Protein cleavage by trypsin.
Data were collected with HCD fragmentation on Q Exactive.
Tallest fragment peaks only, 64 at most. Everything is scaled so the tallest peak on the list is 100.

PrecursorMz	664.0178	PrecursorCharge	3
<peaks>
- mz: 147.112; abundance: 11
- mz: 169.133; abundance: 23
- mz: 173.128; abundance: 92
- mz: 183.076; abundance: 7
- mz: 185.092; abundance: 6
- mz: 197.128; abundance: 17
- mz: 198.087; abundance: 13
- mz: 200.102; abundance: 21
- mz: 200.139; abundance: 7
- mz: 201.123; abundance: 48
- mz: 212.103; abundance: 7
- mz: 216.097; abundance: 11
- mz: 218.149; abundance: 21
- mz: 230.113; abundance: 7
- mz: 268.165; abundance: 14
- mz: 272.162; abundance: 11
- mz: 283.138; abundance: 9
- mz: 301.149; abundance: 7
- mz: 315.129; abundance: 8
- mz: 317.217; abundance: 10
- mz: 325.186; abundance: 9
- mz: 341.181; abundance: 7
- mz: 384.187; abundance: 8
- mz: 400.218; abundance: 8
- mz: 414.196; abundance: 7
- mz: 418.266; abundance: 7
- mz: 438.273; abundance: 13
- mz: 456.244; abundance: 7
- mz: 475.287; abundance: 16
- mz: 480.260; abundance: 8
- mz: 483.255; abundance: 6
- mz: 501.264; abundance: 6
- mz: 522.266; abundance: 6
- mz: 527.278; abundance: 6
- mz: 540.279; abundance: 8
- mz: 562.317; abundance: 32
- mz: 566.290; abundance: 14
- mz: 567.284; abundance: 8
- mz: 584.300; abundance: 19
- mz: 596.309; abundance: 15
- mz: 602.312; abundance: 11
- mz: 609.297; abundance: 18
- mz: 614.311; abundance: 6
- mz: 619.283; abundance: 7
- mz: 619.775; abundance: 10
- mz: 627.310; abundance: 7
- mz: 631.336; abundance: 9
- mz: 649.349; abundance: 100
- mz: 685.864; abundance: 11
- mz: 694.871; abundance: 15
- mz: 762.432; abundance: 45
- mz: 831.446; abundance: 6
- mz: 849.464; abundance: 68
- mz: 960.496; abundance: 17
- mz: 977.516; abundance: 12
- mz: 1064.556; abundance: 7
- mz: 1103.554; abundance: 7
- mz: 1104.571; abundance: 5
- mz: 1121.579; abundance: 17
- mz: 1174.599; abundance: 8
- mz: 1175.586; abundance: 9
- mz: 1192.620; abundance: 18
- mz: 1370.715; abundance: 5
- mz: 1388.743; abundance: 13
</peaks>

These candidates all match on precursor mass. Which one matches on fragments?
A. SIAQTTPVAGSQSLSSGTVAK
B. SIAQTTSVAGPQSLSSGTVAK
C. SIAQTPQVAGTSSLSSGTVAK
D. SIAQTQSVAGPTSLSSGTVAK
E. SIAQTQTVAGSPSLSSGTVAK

Option A, SIAQTTPVAGSQSLSSGTVAK. A count of matched b and y ions gives 20 for A, 18 for B, 14 for C, 15 for D and 14 for E.

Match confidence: firm
Annotation:
- 147.11: y1 +K
- 218.15: y2 +A
- 317.22: y3 +V
- 418.27: y4 +T
- 475.29: y5 +G
- 562.32: y6 +S
- 649.35: y7 +S
- 762.43: y8 +L
- 849.46: y9 +S
- 977.52: y10 +Q
- 1064.56: y11 +S
- 1121.58: y12 +G
- 1192.62: y13 +A
- 1388.74: y15 +PV
- 694.87: y15^2+
- 201.12: b2 +SI
- 272.16: b3 +A
- 400.22: b4 +Q
- 501.26: b5 +T
- 602.31: b6 +T
- 200.14: y2-18
- 631.34: y7-18
- 831.45: y9-18
- 960.50: y10-17
- 480.26: y10-18^2+
- 1174.60: y13-18
- 1175.59: y13-17
- 1370.72: y15-18
- 685.86: y15-18^2+
- 483.26: b5-18
- 584.30: b6-18
- 173.13: a2
- 169.13: PV-28 internal
- 197.13: PV internal
- 198.09: SQ-18 internal
- 200.10: AQ internal
- 212.10: QT-18 internal
- 216.10: SQ internal
- 230.11: QT internal
- 268.17: PVA internal
- 283.14: AQT-18 internal
- 301.15: AQT internal
- 325.19: PVAG internal
- 540.28: PVAGSQ internal